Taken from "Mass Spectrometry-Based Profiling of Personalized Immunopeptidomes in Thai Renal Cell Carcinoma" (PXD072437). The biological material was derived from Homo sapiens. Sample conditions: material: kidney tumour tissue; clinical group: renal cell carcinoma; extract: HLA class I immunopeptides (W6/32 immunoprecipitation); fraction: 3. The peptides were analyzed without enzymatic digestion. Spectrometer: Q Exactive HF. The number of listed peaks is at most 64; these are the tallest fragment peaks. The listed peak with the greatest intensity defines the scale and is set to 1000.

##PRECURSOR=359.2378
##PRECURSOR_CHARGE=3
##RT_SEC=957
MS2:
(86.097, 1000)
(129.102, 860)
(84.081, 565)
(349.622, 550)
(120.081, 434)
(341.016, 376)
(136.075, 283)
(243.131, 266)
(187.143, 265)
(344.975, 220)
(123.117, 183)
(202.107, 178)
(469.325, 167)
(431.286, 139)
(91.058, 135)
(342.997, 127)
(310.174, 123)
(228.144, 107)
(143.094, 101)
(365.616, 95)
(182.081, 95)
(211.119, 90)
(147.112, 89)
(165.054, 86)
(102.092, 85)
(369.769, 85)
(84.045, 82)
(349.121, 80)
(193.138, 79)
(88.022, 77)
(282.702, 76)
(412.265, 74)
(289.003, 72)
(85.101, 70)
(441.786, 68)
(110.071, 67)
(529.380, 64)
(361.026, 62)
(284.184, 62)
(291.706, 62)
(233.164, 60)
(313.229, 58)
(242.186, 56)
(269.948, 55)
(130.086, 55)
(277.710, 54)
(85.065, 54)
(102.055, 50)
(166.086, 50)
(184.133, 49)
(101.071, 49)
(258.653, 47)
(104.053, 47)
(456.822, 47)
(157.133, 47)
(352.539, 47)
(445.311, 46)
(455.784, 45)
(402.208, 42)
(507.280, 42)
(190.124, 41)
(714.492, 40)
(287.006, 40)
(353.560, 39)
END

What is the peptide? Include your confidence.
- ARLKLAIKY, 98%

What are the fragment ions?
84.081 [K-17 immonium], 86.097 [L/I immonium], 136.075 [Y immonium], 182.081 [y1], 211.119 [b2-17], 228.144 [b2], 282.702 [b5-18^2+], 291.706 [b5^2+], 310.174 [y2], 313.229 [a3], 353.560 [prec-17^3+], 469.325 [b4]

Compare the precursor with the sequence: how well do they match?
From the calculated m/z, 359.2377, an error of +0.2 ppm follows.

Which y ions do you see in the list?
y1 and y2.